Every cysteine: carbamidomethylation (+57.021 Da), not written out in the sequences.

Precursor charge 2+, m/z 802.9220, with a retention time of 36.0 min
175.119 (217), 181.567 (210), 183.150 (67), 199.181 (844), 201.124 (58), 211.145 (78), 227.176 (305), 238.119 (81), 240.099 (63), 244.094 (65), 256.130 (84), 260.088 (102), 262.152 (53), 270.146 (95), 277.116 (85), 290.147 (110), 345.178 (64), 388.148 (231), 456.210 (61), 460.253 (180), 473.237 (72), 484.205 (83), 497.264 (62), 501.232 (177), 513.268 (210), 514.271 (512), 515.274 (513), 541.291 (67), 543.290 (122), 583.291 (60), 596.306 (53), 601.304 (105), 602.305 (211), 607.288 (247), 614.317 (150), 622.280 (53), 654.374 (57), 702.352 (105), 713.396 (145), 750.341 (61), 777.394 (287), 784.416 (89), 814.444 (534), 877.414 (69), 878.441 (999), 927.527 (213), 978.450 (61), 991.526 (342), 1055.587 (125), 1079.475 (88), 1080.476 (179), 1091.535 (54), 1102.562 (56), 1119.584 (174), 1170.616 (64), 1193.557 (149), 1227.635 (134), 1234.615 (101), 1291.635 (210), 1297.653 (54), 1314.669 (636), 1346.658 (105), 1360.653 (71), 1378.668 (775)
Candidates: {"IISGDQITK[+42.0106]M[+15.9949]K[+42.0106]DR": "strong"}
Modified residues: acetylation on K9, oxidation on M10 and acetylation on K11
Error: +3.4 ppm
Backbone bonds with an ion: 11 of 12
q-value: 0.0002
Protein match: 26S proteasome regulatory subunit RPN9 (RPN9, Q04062)
Position in protein: 357-369
Assigned peaks: 175.119: y1, 290.147: y2, 460.253: y3, 607.288: y4, 777.394: y5, 878.441: y6, 991.526: y7, 1119.584: y8, 1234.615: y9, 1291.635: y10, 1378.668: y11, 227.176: b2, 614.317: b6, 543.290: y4-CH4SO, 713.396: y5-CH4SO, 814.444: y6-CH4SO, 927.527: y7-CH4SO, 1055.587: y8-CH4SO, 1102.562: y8-NH3, 1170.616: y9-CH4SO, 1227.635: y10-CH4SO, 1314.669: y11-CH4SO, 1360.653: y11-H2O, 596.306: b6-H2O, 199.181: a2, 201.124: internal IS, 244.094: internal DQ, 260.088: internal SGD, 388.148: internal SGDQ

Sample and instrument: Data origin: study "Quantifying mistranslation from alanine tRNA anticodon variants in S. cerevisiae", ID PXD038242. The sample was prepared from Saccharomyces cerevisiae. The study measures how much alanine is wrongly incorporated into yeast proteins when cells express one of 57 alanine tRNAs with altered anticodons. Each strain carries a single-copy plasmid with one tRNA variant under doxycycline induction, and the proteome is analysed by LC-MS/MS to detect substitutions of the codon-specified amino acid by alanine. Experimental condition: material: cells; medium: medium lacking leucine and uracil. The proteins underwent trypsin digestion. Fragmentation was carried out by HCD, with Orbitrap Eclipse as the instrument.